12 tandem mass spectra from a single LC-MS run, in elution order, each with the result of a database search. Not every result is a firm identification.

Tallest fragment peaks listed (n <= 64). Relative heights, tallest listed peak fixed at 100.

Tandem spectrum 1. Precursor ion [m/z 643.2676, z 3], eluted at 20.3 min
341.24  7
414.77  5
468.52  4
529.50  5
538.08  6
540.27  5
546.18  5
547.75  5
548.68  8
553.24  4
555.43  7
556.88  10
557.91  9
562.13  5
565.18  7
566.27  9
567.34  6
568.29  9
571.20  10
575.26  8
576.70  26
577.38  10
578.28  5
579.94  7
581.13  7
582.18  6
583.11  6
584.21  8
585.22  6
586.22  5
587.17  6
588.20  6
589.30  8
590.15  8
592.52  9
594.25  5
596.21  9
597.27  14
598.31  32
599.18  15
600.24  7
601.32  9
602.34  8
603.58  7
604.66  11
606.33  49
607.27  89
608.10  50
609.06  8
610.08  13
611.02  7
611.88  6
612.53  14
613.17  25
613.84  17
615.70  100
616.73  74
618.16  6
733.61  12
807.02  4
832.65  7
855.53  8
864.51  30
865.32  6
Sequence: AEDM(+15.99)Y(+79.97)SAQSHQAATPPK, 75%; else AEDM(+15.99)YSAQSHQAAT(+79.97)PPK, 15%
Positional isomers that this scan does not fully resolve.
Taxon: Homo sapiens
Fragment assignments (best match): 341.24 [y3]; 566.27 [y6-H2O]; 568.29 [y11++]; 576.70 [y15+++]; 584.21 [y6]; 733.61 [y13++]; 807.02 [y14++]; 855.53 [y15-H2O++]; 864.51 [y15++]

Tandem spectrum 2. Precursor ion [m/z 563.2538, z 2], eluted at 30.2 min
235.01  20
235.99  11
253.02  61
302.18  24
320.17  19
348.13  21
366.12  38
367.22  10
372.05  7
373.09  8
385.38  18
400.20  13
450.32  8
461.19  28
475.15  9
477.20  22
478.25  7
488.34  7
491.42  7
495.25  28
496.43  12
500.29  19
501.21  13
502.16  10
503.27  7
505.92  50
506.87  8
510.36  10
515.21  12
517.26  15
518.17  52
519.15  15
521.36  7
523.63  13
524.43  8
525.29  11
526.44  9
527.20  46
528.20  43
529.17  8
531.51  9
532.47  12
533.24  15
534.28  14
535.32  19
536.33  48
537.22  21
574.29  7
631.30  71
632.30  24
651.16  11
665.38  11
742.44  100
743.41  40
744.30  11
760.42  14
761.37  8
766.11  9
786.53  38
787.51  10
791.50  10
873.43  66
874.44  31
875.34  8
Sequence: DHLEGLY(+79.97)AK, 99%
Calculated monoisotopic mass: 1124.4903 Da | Explained intensity: 39% | Taxon: Homo sapiens
Fragment assignments: 235.01 [b2-H2O]; 253.02 [b2]; 348.13 [b3-H2O]; 366.12 [b3]; 367.22 [b3 isotope]; 461.19 [y3]; 477.20 [b4-H2O]; 495.25 [b4]; 496.43 [b4 isotope]; 505.92 [y8++]; 574.29 [y4]; 631.30 [y5]; 632.30 [y5 isotope]; 665.38 [b6]; 760.42 [y6]; 761.37 [y6 isotope]; 873.43 [y7]; 874.44 [y7 isotope]

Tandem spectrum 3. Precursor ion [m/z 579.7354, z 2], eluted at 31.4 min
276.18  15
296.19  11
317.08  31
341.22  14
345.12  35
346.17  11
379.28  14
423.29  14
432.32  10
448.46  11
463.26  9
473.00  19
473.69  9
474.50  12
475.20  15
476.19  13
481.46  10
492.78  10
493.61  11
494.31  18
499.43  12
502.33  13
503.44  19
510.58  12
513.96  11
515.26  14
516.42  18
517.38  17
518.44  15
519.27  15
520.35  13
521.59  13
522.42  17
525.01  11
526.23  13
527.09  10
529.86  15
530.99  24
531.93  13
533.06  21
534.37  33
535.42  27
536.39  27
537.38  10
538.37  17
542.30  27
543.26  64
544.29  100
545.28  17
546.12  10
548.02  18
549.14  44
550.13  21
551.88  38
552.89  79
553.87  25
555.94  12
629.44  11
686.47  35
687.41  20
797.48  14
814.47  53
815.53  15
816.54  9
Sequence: TY(+79.97)QGSYGFR, 85%; else T(+79.97)YQGSYGFR, 10%
Positional isomers that this scan does not fully resolve.
Calculated monoisotopic mass: 1157.4543 Da | Explained intensity: 20% | Taxon: Homo sapiens
Fragment assignments (best match): 317.08 [a2]; 345.12 [b2]; 379.28 [y3]; 473.00 [b3]; 542.30 [y4]; 629.44 [y5]; 686.47 [y6]; 687.41 [y6 isotope]; 814.47 [y7]; 815.53 [y7 isotope]

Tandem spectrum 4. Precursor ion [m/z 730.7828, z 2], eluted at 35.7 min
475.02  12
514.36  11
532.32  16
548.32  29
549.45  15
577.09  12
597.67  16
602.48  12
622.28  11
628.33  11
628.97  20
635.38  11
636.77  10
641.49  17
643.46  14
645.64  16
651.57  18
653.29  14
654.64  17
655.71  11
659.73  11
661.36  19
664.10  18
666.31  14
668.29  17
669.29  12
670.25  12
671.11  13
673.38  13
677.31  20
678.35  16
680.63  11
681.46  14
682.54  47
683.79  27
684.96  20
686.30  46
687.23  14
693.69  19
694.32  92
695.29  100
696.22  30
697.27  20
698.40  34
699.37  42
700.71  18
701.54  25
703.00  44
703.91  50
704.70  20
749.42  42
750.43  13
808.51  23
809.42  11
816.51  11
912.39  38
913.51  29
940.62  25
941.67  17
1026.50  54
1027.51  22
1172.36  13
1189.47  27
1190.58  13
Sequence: TGLYNYY(+79.97)DDEK, 85%; else TGLYNY(+79.97)YDDEK, 10%
Positional isomers that this scan does not fully resolve.
Calculated monoisotopic mass: 1459.5545 Da | Explained intensity: 21% | Taxon: Homo sapiens
Fragment assignments (best match): 532.32 [b5-NH3]; 694.32 [b6-H2O]; 749.42 [y5]; 750.43 [y5 isotope]; 912.39 [y6]; 1026.50 [y7]; 1027.51 [y7 isotope]; 1189.47 [y8]; 1190.58 [y8 isotope]

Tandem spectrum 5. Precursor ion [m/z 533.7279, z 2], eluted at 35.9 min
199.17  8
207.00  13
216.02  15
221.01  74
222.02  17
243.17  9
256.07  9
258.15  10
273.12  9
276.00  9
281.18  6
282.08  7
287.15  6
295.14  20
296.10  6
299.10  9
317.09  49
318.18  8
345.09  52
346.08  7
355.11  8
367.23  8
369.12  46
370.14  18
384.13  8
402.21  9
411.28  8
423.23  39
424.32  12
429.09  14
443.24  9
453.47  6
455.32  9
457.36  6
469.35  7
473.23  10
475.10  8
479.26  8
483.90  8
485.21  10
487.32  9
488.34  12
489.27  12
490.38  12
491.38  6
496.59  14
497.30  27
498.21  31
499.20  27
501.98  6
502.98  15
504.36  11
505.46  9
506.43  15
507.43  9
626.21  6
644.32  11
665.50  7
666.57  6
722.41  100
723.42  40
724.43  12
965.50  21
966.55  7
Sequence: TY(+79.97)GEIFEK, 95%
Calculated monoisotopic mass: 1065.4420 Da | Explained intensity: 37% | Taxon: Homo sapiens
Fragment assignments: 258.15 [y2-H2O]; 276.00 [y2]; 317.09 [a2]; 345.09 [b2]; 384.13 [b3-H2O]; 402.21 [b3]; 423.23 [y3]; 424.32 [y3 isotope]; 626.21 [b5-H2O]; 644.32 [b5]; 665.50 [y5]; 722.41 [y6]; 723.42 [y6 isotope]; 965.50 [y7]; 966.55 [y7 isotope]

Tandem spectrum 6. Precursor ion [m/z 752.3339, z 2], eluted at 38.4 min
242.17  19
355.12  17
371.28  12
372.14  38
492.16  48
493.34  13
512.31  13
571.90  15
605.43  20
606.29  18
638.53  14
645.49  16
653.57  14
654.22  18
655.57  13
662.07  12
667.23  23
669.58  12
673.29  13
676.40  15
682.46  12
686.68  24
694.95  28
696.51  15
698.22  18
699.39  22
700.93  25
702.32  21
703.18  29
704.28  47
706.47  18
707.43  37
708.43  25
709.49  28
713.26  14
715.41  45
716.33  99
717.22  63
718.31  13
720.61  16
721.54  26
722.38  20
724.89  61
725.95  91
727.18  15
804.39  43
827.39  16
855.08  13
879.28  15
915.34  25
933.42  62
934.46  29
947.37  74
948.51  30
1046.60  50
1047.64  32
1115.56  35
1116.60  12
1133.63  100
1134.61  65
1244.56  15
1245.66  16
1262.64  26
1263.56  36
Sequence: LQESIEY(+79.97)EDLGK, 90%
Calculated monoisotopic mass: 1502.6542 Da | Explained intensity: 25% | Taxon: Homo sapiens
Fragment assignments: 242.17 [b2]; 371.28 [b3]; 682.46 [b6-H2O]; 804.39 [y6]; 933.42 [y7]; 934.46 [y7 isotope]; 1046.60 [y8]; 1047.64 [y8 isotope]; 1133.63 [y9]; 1134.61 [y9 isotope]; 1244.56 [y10-H2O]; 1262.64 [y10]

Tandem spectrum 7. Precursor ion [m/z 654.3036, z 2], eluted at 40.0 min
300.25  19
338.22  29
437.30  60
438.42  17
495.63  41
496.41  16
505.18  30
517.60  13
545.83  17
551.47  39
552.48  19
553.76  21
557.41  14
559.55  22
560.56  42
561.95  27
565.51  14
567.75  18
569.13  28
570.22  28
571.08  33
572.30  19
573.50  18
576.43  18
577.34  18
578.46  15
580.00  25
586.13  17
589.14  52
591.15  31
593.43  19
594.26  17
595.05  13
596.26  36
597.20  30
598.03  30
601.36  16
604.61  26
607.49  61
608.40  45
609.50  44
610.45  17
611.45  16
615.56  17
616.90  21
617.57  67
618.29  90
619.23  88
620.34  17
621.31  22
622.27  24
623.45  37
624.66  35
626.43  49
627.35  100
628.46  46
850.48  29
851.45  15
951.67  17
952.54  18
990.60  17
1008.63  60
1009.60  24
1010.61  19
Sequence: IGEGTY(+79.97)GIVYR, 95%
Calculated monoisotopic mass: 1306.5959 Da | Explained intensity: 19% | Taxon: Homo sapiens
Fragment assignments: 300.25 [b3]; 338.22 [y2]; 437.30 [y3]; 438.42 [y3 isotope]; 598.03 [y10++]; 607.49 [y5]; 850.48 [y6]; 851.45 [y6 isotope]; 952.54 [b9-H2O]; 1008.63 [y8]; 1009.60 [y8 isotope]

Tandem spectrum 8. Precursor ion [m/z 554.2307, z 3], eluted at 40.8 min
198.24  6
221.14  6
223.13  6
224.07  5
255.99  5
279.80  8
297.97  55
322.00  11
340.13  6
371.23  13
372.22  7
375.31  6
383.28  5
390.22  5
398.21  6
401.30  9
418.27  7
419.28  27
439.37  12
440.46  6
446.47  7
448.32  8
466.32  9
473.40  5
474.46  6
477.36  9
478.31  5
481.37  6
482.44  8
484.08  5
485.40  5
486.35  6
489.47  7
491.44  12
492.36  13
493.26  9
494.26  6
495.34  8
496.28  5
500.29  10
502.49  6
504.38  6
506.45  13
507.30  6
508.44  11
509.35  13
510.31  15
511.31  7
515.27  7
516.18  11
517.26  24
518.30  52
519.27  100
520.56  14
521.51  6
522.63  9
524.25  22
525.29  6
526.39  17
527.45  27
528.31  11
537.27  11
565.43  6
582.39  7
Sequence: M(+15.99)HLPSPTDSNFY(+79.97)R, 45%; else M(+15.99)HLPS(+79.97)PTDSNFYR, 25%; else M(+15.99)HLPSPTDS(+79.97)NFYR, 15%; else something unlisted, 15%
Positional isomers that this scan does not fully resolve.
Taxon: Homo sapiens
Fragment assignments (best match): 398.21 [b3]; 418.27 [y2]; 439.37 [b8-H2O++]; 495.34 [b4]; 582.39 [b5]

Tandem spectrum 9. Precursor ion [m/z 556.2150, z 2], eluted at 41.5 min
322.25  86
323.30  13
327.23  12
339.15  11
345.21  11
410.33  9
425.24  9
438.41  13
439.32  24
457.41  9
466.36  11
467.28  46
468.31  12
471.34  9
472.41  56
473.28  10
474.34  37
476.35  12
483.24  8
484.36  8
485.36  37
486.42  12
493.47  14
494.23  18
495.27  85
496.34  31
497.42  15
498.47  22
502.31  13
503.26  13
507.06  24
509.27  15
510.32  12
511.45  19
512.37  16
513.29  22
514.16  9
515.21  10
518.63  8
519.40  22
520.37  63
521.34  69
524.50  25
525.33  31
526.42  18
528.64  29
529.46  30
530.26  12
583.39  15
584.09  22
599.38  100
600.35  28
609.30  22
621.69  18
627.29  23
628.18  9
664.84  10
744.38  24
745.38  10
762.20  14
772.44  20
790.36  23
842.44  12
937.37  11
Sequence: (-17.03)-QGTY(+79.97)GGYFR, 95%
Calculated monoisotopic mass: 1110.4172 Da | Explained intensity: 42%
Fragment assignments: 322.25 [y2]; 467.28 [y3-H2O]; 472.41 [y7++]; 485.36 [y3]; 486.42 [y3 isotope]; 495.27 [b4-H2O]; 496.34 [b4-H2O isotope]; 513.29 [b4]; 514.16 [b4 isotope]; 599.38 [y5]; 600.35 [y5 isotope]; 609.30 [b6-H2O]; 627.29 [b6]; 628.18 [b6 isotope]; 790.36 [b7]; 842.44 [y6]; 937.37 [b8]

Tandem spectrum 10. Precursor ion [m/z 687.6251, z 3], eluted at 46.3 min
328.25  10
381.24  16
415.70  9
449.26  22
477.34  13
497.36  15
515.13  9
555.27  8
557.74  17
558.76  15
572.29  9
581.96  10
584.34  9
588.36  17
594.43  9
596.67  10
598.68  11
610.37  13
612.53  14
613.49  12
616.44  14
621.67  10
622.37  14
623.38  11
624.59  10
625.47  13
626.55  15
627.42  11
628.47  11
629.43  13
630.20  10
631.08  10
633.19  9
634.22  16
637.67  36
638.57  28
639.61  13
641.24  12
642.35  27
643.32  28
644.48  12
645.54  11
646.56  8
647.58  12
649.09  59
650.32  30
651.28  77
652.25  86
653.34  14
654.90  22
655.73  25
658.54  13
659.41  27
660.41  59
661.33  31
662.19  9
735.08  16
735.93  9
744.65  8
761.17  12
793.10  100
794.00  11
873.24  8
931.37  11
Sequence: ISYIPDEEVSS(+79.97)PS(+79.97)PPQR, 70%; else ISYIPDEEVS(+79.97)SPS(+79.97)PPQR, 20%
Positional isomers that this scan does not fully resolve.
Taxon: Homo sapiens
Fragment assignments (best match): 477.34 [b4]; 497.36 [y4]; 557.74 [y9++]; 622.37 [y10++]; 761.17 [y6]; 793.10 [y13++]

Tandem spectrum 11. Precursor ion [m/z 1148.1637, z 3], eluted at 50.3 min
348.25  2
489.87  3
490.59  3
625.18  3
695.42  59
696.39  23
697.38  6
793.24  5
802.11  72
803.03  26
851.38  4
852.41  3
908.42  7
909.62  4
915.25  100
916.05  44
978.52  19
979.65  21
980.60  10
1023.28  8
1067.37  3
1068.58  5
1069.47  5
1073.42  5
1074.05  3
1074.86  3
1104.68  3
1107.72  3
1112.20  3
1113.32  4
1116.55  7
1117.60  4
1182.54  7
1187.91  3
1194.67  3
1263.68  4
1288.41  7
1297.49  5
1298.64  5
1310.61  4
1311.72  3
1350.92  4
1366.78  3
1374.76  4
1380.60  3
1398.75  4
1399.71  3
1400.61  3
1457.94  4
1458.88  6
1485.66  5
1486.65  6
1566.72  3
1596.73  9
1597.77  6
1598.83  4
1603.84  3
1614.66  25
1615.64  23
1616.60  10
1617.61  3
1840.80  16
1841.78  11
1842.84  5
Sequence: DPDSNPY(+79.97)SLLDTSEPEPPVDSEPGEPPPASAR, 85%; else something unlisted, 15%
Calculated monoisotopic mass: 3441.4773 Da | Explained intensity: 66% | Taxon: Homo sapiens
Fragment assignments: 348.25 [y7++]; 489.87 [y10++]; 695.42 [y7]; 696.39 [y7 isotope]; 802.11 [y16++]; 851.38 [b7-H2O]; 915.25 [y18++]; 978.52 [y10]; 979.65 [y19++]; 1023.28 [y20++]; 1107.72 [y11]; 1182.54 [b10]; 1194.67 [y12]; 1297.49 [b11]; 1298.64 [b11 isotope]; 1374.76 [b25++]; 1380.60 [b12-H2O]; 1457.94 [y27++]; 1485.66 [b13]; 1486.65 [b13 isotope]; 1596.73 [b14-H2O]; 1597.77 [b14-H2O isotope]; 1614.66 [b14]; 1615.64 [b14 isotope]; 1840.80 [b16]; 1841.78 [b16 isotope]

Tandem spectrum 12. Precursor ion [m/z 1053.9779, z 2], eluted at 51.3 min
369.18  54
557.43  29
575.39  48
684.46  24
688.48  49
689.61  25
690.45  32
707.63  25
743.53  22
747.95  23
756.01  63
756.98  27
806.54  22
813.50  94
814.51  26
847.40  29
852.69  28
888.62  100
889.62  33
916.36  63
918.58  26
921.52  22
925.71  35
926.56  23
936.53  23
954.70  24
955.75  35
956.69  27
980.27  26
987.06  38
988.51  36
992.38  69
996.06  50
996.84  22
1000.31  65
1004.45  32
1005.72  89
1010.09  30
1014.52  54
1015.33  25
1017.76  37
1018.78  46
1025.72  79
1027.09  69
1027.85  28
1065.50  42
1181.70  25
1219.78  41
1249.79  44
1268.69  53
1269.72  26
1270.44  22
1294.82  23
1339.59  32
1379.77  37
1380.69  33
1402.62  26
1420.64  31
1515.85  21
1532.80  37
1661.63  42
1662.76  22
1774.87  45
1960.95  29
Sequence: (-17.03)-QEQIDNQY(+79.97)HSLLELGEK, 99%
Calculated monoisotopic mass: 2105.9307 Da | Explained intensity: 36% | Taxon: Homo sapiens
Fragment assignments: 369.18 [b3]; 557.43 [y5-H2O]; 575.39 [y5]; 688.48 [y6]; 689.61 [y6 isotope]; 756.01 [y12++]; 813.50 [y13++]; 888.62 [y8]; 889.62 [y8 isotope]; 1025.72 [y9]; 1268.69 [y10]; 1269.72 [y10 isotope]; 1402.62 [b11-NH3]; 1515.85 [b12-NH3]; 1532.80 [b12]; 1661.63 [b13]; 1662.76 [b13 isotope]; 1774.87 [b14]; 1960.95 [b16]

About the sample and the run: The analysed material came from Homo sapiens. The study identifies direct substrates of the tyrosine phosphatase SHP2 (PTPN11) by combining three phosphoproteomic experiments in SHP2-knockout HEK293 cells re-expressing wild-type or substrate-trapping (C459S/D425A) SHP2 after EGF stimulation. The experiments are pull-down of the trapping mutant complex, global phosphotyrosine profiling, and an in vitro dephosphorylation assay of vanadate-released trapped substrates. DOK1 pull-downs were used for validation. EGF-stimulated HEK293 cells; tryptic digestion; phosphopeptides enriched by PolyMAC after immunoprecipitation, or by PT66 pY antibody plus PolyMAC for global analysis; LC-MS/MS on LTQ Orbitrap Velos; Proteome Discoverer 2.2. Conditions of this sample: strain: HEK293 SHP2 knockout; material: cells; genotype: SHP2 C459S/D425A substrate-trapping mutant; treatment: EGF; extract: global, PT66 phosphotyrosine antibody and PolyMAC enrichment. Proteins were digested with trypsin. Spectra from LTQ Orbitrap Velos, fragmentation method CID. MS2 resolution: low (0.5 m/z tolerance).